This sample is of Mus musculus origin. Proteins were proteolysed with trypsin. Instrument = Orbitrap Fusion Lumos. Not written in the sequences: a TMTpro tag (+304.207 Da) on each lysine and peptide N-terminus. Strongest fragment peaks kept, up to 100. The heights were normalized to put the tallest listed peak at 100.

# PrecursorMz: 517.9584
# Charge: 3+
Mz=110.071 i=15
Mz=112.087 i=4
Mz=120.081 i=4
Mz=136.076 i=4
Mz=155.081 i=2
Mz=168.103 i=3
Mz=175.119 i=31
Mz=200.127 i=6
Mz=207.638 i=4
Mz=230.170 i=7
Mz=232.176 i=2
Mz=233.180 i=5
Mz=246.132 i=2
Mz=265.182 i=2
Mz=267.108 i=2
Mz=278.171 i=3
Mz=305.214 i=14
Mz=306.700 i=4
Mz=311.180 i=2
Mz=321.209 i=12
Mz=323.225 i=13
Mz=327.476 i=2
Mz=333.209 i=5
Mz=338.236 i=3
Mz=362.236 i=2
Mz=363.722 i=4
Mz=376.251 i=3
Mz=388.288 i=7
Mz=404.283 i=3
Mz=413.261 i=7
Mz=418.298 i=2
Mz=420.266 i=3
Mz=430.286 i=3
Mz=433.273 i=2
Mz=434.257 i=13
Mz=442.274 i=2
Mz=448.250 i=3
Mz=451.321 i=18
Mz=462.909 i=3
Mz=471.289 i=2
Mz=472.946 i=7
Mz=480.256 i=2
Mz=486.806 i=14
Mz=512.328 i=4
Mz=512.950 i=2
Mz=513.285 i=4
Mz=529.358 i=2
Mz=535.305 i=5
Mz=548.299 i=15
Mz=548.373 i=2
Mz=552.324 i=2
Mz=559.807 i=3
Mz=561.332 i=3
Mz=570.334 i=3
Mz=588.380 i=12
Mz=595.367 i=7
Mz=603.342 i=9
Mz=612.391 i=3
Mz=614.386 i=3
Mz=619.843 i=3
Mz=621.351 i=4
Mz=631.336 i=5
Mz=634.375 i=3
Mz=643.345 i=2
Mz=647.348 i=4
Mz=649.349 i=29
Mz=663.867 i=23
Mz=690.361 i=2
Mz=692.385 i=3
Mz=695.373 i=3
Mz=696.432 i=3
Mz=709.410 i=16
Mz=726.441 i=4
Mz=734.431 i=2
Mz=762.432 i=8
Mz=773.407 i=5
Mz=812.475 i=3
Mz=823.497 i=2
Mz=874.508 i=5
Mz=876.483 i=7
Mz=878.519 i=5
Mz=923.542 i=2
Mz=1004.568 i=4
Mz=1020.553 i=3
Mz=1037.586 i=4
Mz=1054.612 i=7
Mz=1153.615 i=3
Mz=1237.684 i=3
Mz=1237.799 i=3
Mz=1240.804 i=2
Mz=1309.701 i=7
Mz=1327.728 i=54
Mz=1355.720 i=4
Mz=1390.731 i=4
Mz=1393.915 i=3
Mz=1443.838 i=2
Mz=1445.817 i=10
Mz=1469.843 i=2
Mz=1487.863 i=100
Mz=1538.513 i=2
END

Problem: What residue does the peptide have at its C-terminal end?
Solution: It is arginine (R).

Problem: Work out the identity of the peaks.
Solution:
175.119 → y1 +R
430.286 → y3 +VR
529.358 → y4 +V
265.182 → y4++
1004.568 → y8
559.807 → y9++ +N
434.257 → b1 +E
548.299 → b2 +N
649.349 → b3 +T
762.432 → b4 +L
876.483 → b5 +N
413.261 → y3-NH3
512.328 → y4-NH3
612.391 → y5-CH4SO
726.441 → y6-CH4SO
773.407 → y6-NH3
1054.612 → y9-CH4SO
631.336 → b3-H2O
621.351 → a3
734.431 → a4
112.087 → immonium R-NH3
305.214 → cleaved tag

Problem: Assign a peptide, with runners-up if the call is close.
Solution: ENTLNM[Oxidation]VVRR
Assignment confidence: firm, 99%